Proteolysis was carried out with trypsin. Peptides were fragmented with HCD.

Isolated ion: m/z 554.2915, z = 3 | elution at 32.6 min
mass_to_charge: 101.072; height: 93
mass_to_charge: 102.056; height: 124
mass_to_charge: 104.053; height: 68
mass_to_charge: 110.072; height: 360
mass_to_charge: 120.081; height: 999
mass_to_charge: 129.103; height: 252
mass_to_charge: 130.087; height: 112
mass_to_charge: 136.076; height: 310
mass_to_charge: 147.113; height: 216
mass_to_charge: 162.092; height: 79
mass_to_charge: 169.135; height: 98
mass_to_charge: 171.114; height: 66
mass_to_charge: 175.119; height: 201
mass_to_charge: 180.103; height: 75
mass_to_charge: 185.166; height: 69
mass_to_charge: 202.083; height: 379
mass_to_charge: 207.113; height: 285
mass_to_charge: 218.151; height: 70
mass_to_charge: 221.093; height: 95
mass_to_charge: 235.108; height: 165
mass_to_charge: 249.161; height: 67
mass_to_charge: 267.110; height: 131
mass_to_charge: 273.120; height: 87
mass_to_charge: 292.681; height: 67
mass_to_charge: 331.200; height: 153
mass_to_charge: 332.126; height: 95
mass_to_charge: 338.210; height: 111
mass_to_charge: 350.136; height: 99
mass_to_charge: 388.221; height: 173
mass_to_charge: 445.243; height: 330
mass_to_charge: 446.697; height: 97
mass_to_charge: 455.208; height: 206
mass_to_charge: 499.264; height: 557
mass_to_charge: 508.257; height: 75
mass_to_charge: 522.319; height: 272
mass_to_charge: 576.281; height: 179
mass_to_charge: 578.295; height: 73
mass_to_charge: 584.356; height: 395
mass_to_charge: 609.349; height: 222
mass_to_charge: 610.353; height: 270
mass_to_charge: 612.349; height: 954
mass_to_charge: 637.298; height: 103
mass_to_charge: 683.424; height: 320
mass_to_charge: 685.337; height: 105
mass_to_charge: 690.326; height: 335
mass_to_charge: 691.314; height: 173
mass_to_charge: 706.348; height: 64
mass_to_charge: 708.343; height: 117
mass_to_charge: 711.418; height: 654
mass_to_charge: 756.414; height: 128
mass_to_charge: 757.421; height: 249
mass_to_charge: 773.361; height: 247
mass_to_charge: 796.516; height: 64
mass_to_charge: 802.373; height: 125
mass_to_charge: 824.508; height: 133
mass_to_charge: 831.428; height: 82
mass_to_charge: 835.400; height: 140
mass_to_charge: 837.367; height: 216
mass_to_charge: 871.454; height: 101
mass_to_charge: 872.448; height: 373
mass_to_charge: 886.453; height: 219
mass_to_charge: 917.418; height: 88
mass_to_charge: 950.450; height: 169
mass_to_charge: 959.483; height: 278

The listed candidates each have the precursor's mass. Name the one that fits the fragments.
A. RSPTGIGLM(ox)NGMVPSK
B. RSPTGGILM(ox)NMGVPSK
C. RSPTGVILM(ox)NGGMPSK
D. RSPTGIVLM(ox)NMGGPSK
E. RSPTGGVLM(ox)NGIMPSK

Choice D, RSPTGIVLM(ox)NMGGPSK. Ion types: b and y; matched: 4 for A, 3 for B, 9 for C, 12 for D and 3 for E.

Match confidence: 99%
Annotated peaks: 612.35 [b6]; 711.42 [b7]; 499.26 [b5]; 584.36 [a6]; 690.33 [y7]; 445.24 [y5]; 683.42 [a7]; 129.10 [y1-H2O]; 773.36 [y8-CH4SO]; 886.45 [y9-CH4SO]; 837.37 [y8]; 147.11 [y1]; 576.28 [y6]; 388.22 [y4]; 950.45 [y9]; 331.20 [y3]; 824.51 [b8]; 130.09 [y1-NH3]; 104.05 [Imm-M]